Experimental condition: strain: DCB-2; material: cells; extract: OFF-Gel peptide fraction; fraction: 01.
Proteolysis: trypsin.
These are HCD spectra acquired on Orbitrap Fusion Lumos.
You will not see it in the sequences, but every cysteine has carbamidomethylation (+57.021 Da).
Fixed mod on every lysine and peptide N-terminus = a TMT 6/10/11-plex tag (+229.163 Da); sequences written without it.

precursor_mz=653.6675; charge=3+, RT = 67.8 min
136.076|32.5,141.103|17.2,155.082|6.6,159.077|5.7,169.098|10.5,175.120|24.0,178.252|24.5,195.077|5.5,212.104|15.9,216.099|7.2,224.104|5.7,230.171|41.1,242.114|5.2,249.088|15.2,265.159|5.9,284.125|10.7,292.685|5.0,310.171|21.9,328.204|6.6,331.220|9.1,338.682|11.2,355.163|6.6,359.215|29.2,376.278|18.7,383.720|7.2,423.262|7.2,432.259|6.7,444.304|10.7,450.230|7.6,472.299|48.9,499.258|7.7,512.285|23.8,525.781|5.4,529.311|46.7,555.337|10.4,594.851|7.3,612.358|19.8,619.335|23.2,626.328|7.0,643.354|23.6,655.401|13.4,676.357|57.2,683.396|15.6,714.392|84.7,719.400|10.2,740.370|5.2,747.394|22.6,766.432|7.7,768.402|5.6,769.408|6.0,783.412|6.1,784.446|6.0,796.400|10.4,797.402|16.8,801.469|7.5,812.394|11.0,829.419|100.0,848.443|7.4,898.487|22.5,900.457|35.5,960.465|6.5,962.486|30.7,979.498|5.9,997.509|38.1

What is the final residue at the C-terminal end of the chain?
Arginine, written R.

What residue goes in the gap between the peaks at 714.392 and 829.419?
That is a gap of 115.027, so it matches asparagine (N) with deamidation (residue mass 115.027).

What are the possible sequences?
ELM(+15.99)GATNPAN(+0.98)ANPGSIR (0.99)

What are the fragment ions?
175.12 = y1 | 432.26 = y4 | 529.31 = y5 | 265.16 = y5²⁺ | 643.35 = y6 | 714.39 = y7 | 829.42 = y8 | 900.46 = y9 | 997.51 = y10 | 499.26 = y10²⁺ | 359.22 = b1 | 472.30 = b2 | 619.34 = b3 | 676.36 = b4 | 747.39 = b5 | 848.44 = b6 | 962.49 = b7 | 512.29 = y5-NH3 | 626.33 = y6-NH3 | 812.39 = y8-NH3 | 979.50 = y10-H2O | 555.34 = b3-CH4SO | 612.36 = b4-CH4SO | 683.40 = b5-CH4SO | 784.45 = b6-CH4SO | 898.49 = b7-CH4SO | 331.22 = a1 | 444.30 = a2 | 719.40 = a5 | 141.10 = int(PA-CO) | 155.08 = int(PG) | 169.10 = int(PA) | 212.10 = int(NP) | 216.10 = int(TN) | 224.10 = int(PGS-H2O) | 242.11 = int(PGS) | 284.13 = int(PAN(+0.98)) | 355.16 = int(PAN(+0.98)A) | 230.17 = cleaved tag

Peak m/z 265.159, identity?
At m/z 265.159 the ion is y5²⁺, which denotes the last 5 residues (PGSIR), charge 2+.

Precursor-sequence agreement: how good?
By calculation the m/z is 653.6650, which means an error of +3.9 ppm.

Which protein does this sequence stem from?
Nucleoside diphosphate kinase (ndk, B8FZD1), residues 86 to 102.